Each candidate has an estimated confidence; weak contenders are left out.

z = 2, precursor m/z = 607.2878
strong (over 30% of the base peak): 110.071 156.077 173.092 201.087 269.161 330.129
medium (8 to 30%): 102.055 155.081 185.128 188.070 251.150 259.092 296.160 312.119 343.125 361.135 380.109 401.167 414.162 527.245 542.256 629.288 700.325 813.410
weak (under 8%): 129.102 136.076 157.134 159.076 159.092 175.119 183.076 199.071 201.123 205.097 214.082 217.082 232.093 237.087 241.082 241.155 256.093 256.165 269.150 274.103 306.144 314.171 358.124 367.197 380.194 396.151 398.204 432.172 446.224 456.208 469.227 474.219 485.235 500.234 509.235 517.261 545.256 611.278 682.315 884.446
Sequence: AEEALASGSELH
Probability correct: 0.99
Other possibilities: none
Modifications: none; Chemical formula: C50H80N14O21; Calculated monoisotopic mass: 1212.5622 Da; Precursor error: -1.0 ppm; Share of listed intensity explained: 80%; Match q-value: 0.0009; Protein match: Hemocyanin subunit 1 (A0A0U1ZVT9); Position in protein: 566-577; Species: Scylla paramamosain; Termini: one end was not made by the enzyme; Residues the ladder does not order: A1-E2
Fragment matches: b2 (201.09); y1 (156.08); a2 (173.09); imm H (110.07); b3 (330.13); y2 (269.16); y7 (700.33); y6 (629.29); imm E (102.06); b3-H2O (312.12); b4 (401.17); y5 (542.26); y8 (813.41); AL internal (185.13); EE internal (259.09); y2-H2O (251.15); EAL-H2O internal (296.16); SGSE internal (361.14); EAL internal (314.17); AL-CO internal (157.13); y7-H2O (682.32); EE-H2O internal (241.08); b2-H2O (183.08); y4 (485.24); y3-H2O (380.19); y9 (884.45); GSE-H2O internal (256.09); y6-H2O (611.28); y3 (398.20); SE internal (217.08); GSE internal (274.10); AS internal (159.08); y6-H2O 2+ (306.14); SGS internal (232.09); SE-H2O internal (199.07); ALA internal (256.17); SGS-H2O internal (214.08)

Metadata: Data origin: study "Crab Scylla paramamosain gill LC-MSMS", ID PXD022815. Sample source (organism): Scylla paramamosain. Label-free proteomics of mud crab gills to study responses to low (5 ppt) and high (33 ppt) salinity compared with 25 ppt control, after 6 hours and 10 days of exposure. Three individuals per group were sampled. Digestion was done with trypsin. Acquisition details: instrument Orbitrap Fusion Lumos, fragmentation HCD.